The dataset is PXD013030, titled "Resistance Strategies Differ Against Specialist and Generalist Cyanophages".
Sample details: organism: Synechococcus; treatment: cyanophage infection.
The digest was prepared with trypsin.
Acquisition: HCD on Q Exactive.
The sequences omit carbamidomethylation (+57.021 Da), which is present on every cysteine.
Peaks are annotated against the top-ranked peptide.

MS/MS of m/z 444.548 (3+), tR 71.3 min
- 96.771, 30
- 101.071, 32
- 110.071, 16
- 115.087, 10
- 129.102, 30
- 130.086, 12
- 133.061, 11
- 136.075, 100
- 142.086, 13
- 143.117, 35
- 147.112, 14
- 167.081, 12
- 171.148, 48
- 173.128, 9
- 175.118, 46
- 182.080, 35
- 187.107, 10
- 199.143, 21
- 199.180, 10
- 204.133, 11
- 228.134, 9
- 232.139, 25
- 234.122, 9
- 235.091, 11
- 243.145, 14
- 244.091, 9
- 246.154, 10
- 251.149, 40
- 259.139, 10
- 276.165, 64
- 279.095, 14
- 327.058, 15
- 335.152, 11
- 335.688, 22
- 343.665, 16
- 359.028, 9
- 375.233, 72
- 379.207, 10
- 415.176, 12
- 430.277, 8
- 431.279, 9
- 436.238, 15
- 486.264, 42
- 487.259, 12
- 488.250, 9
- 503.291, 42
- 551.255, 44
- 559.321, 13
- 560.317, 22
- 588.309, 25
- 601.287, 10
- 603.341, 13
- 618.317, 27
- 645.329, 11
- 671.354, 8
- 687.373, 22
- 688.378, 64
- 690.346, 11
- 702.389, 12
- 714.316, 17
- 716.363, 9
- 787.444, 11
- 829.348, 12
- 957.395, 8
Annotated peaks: 175.118 y1, 276.165 y2, 375.233 y3, 503.291 y4, 618.317 y5, 251.149 b2, 379.207 b3, 551.255 b5, 714.316 b6, 829.348 b7, 415.176 b7++, 957.395 b8, 259.139 y2-NH3, 486.264 y4-NH3, 243.145 y4-H2O++, 601.287 y5-NH3, 228.134 QV internal, 244.091 DQ internal, 279.095 DY internal, 101.071 imm. Q, 110.071 imm. H, 136.075 imm. Y
Candidate peptides:
#1 LHQGDYDQVTR | confident, 99%
Mods: none; Calculated monoisotopic mass: 1330.6266 Da; Share of listed intensity explained: 48%; Backbone bonds with an ion: 8 of 10; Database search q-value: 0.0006; Measured neutral mass: 1330.622 Da; Order not fixed by the main ion series: L1-H2, G4-D5